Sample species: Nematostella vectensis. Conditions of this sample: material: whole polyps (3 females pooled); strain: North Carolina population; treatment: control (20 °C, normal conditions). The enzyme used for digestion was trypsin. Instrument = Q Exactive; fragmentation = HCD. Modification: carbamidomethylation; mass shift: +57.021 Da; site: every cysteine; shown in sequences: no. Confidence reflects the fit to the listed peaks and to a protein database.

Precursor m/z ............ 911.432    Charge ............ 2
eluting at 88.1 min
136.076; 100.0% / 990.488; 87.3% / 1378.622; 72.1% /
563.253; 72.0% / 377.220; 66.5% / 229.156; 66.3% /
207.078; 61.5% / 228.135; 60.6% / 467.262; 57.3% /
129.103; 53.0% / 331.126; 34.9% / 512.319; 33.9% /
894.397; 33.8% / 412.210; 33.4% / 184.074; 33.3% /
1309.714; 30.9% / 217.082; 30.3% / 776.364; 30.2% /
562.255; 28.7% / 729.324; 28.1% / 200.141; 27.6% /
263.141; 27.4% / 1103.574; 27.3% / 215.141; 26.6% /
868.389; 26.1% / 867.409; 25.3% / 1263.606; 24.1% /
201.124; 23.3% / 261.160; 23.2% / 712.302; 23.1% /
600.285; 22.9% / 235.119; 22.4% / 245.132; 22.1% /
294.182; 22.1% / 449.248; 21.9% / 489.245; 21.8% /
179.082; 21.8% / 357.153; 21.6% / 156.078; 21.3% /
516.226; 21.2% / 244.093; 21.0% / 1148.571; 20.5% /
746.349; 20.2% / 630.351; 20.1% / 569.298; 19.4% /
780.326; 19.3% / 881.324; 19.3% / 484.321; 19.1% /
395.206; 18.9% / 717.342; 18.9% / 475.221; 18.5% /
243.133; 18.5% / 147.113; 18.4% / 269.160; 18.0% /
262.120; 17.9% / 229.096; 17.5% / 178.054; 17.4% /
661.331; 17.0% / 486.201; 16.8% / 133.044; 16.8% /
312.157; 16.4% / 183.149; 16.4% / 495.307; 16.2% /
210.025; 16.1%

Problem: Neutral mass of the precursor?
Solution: The m/z less the proton mass (1.00728), all multiplied by 2, is 1820.849 Da.

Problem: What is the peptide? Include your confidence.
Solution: SENLDCITLDGDQVSR
Posterior probability: 90%

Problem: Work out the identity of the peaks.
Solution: y9 (990.488), y12 (1378.622), b3 (331.126), b2 (217.082), y7 (776.364), y10 (1103.574), y11 (1263.606), y6 (661.331), imm C(cam) (133.044)

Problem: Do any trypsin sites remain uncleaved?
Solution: It has none.